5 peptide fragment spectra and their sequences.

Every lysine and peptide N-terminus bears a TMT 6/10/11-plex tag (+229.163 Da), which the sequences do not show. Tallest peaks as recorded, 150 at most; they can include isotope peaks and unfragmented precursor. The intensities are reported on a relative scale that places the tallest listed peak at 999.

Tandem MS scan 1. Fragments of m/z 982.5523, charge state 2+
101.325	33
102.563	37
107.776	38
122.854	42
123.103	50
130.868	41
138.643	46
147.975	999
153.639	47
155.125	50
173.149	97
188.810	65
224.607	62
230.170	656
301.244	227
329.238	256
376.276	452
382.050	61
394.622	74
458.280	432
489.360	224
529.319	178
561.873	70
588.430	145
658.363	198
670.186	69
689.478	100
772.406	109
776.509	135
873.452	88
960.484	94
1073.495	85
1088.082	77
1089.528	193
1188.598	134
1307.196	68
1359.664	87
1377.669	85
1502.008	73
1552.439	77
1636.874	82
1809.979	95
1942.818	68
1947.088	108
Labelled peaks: tag ion at 230.170; y1 at 376.276; b2 at 458.280; b1 at 329.238; a1 at 301.244; y2 at 489.360; b4 at 658.363; b8 at 1089.528; b3 at 529.319; y3 at 588.430; y5 at 776.509; b9 at 1188.598; b5 at 772.406; y4 at 689.478; b7 at 960.484; b6 at 873.452; b11-NH3 at 1359.664
Top hit: VEAENTSEVSTVLK
Conf.: 99%
Precursor mass error: +1.1 ppm | Residues whose order the peaks leave open: none

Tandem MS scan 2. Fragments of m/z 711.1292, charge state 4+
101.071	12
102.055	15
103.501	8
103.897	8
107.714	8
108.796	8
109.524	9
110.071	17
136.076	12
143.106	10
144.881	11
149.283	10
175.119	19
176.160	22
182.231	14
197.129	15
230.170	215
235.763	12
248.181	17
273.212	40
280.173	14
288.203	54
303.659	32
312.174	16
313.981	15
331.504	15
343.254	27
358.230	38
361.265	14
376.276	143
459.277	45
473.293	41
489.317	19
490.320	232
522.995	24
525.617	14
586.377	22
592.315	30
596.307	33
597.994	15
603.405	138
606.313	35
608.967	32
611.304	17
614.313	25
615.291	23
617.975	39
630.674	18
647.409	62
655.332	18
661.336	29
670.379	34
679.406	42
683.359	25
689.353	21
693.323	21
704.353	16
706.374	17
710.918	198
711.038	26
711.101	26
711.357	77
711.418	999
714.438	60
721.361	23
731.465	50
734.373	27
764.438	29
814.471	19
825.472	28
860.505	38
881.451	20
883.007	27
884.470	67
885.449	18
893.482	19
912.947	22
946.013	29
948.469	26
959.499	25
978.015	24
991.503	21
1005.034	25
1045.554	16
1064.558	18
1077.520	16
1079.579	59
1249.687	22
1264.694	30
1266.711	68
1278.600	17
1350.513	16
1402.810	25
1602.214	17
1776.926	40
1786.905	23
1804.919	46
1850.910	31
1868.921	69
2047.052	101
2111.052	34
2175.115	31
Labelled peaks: y2 at 490.320; tag ion at 230.170; y1 at 376.276; y3 at 603.405; b16-CH4SO at 2047.052; b14 at 1868.921; b6-CH4SO at 884.470; y4-NH3 at 714.438; y4 at 731.465; b14-CH4SO at 1804.919; b2 at 459.277; y2-NH3 at 473.293; y5 at 860.505; b1 at 358.230; b3 at 606.313; b4-CH4SO at 670.379; b16 at 2111.052; b14-H2O at 1850.910; b17-CH4SO at 2175.115; b15³⁺ at 661.336; b4 at 734.373; y13²⁺ at 883.007; b6 at 948.469; y15²⁺ at 1005.034; b10²⁺ at 721.361; y3-NH3 at 586.377; b15²⁺ at 991.503; y12²⁺ at 814.471; immonium H at 110.071; a4 at 706.374; b16³⁺ at 704.353; b7 at 1077.520; immonium E at 102.055; immonium Q at 101.071
Top hit: QTM[+15.9949]QVDEHARPQTTLEQLNK
Conf.: 99%
Precursor mass error: +0.7 ppm | Residues whose order the peaks leave open: A9-R10, P11-T14

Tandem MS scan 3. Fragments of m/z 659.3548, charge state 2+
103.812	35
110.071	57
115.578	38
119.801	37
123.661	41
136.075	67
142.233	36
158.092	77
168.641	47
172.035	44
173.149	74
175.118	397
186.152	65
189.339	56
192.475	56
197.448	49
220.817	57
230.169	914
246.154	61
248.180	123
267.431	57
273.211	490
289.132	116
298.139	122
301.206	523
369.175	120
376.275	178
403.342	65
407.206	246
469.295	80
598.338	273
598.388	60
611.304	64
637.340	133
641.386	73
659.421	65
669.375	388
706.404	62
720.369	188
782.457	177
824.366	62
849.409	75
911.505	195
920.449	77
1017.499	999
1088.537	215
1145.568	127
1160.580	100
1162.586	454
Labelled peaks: y9 at 1017.499; tag ion at 230.169; b1 at 301.206; a1 at 273.211; y1 at 175.118; b5 at 669.375; b4 at 598.338; y3 at 407.206; b7 at 911.505; y6 at 720.369; b6 at 782.457; internal PAE at 298.139; internal PAEA at 369.175; y2-NH3 at 289.132; b3 at 469.295; y1-NH3 at 158.092; y8 at 920.449; y7 at 849.409; internal PAEALE at 611.304
Top hit: APAEALETMR
Conf.: 99%
Precursor mass error: -0.8 ppm | Residues whose order the peaks leave open: T8-M9

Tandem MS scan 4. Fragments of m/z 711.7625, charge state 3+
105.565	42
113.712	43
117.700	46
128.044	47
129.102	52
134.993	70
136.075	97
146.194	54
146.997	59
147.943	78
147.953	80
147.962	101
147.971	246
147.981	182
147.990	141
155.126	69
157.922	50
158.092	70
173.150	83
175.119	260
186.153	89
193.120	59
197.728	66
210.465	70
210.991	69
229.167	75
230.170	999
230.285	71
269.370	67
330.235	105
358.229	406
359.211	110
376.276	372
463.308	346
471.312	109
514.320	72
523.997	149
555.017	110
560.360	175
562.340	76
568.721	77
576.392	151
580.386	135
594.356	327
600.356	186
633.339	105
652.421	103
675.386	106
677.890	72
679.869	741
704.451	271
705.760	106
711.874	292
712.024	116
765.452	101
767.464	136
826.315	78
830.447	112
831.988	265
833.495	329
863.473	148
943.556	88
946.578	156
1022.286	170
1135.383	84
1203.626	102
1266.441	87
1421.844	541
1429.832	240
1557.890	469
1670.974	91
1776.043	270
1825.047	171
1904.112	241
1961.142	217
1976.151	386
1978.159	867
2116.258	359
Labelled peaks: tag ion at 230.170; b9 at 1557.890; b1 at 358.229; y1 at 376.276; y2 at 463.308; y5 at 833.495; b6²⁺ at 594.356; y4 at 704.451; y11 at 1776.043; y10²⁺ at 831.988; b8 at 1429.832; b3 at 600.356; y6 at 946.578; y3 at 576.392; y9²⁺ at 767.464; b5 at 830.447; b2 at 471.312; precursor-H2O³⁺ at 705.760; a1 at 330.235; y7²⁺ at 652.421; b10 at 1670.974
Top hit: QLETEKIEQISK
Conf.: 99%
Precursor mass error: -0.2 ppm | Residues whose order the peaks leave open: T4-E5

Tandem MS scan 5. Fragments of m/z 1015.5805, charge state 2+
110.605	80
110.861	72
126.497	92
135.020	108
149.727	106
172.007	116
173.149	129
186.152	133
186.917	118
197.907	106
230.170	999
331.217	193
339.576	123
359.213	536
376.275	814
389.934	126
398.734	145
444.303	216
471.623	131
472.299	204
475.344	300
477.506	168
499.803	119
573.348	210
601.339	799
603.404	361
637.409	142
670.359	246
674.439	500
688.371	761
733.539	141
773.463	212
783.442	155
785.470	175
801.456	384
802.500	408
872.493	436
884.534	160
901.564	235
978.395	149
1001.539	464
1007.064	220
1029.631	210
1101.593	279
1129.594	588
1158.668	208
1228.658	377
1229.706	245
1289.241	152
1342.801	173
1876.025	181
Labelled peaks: tag ion at 230.170; y1 at 376.275; b3 at 601.339; b4 at 688.371; b8 at 1129.594; b1 at 359.213; y4 at 674.439; b7 at 1001.539; b6 at 872.493; y5 at 802.500; b5 at 801.456; b9 at 1228.658; y3 at 603.404; y2 at 475.344; a8 at 1101.593; b4-H2O at 670.359; y9 at 1229.706; y6 at 901.564; precursor-NH3²⁺ at 1007.064; a2 at 444.303; a5 at 773.463; a3 at 573.348; y7 at 1029.631; y8 at 1158.668; b2 at 472.299; a1 at 331.217; y5-NH3 at 785.470; y10 at 1342.801; y6-NH3 at 884.534; b5-H2O at 783.442
Top hit: ELESLAEQVQAQVK
Conf.: 99%
Precursor mass error: +0.2 ppm | Residues whose order the peaks leave open: none

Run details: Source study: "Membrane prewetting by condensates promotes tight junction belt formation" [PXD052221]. This one is from Canis lupus familiaris. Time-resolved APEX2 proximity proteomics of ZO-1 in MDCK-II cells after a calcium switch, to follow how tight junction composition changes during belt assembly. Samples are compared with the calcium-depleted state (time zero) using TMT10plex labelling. The peptides result from digestion with trypsin. The instrument used was Orbitrap Fusion Lumos.